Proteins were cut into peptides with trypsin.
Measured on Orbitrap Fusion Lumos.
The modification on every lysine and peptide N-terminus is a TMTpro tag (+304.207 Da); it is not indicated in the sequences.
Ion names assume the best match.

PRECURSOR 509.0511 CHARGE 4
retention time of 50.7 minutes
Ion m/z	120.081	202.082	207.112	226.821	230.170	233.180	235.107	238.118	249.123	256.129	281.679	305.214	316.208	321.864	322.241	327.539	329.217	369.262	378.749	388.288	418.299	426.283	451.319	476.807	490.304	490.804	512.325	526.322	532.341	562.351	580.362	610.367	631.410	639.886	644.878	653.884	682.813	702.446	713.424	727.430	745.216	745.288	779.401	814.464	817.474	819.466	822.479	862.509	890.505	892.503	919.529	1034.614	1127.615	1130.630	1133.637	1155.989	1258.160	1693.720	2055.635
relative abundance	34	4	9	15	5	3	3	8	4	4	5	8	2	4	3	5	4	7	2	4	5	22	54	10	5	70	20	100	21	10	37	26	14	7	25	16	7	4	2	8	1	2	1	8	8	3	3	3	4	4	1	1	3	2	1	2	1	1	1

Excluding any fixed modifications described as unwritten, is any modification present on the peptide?
No modification to report.

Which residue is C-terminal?
Lysine (K).

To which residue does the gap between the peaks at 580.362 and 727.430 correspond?
It works out to 147.068, which fits phenylalanine (F) (residue mass 147.068).

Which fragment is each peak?
mz,ion
120.081,immonium F
207.112,internal SF-CO
235.107,internal SF
238.118,internal PAS-H2O
256.129,internal PAS
281.679,y2-H2O 2+
305.214,cleaved tag
369.262,b1 2+
426.283,b2 2+
451.319,y1
490.804,b3 2+
526.322,b4 2+
562.351,y2-H2O
580.362,y2
610.367,b6 2+
644.878,b7-H2O 2+
653.884,b7 2+
727.430,y3
814.464,y4
1034.614,b4-NH3

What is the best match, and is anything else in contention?
KNEAPASFEK
Match confidence: 99%

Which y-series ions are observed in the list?
y1, y2, y3 and y4.

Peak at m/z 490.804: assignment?
m/z 490.804 is b3 2+: the first 3 residues (KNE), charge 2+.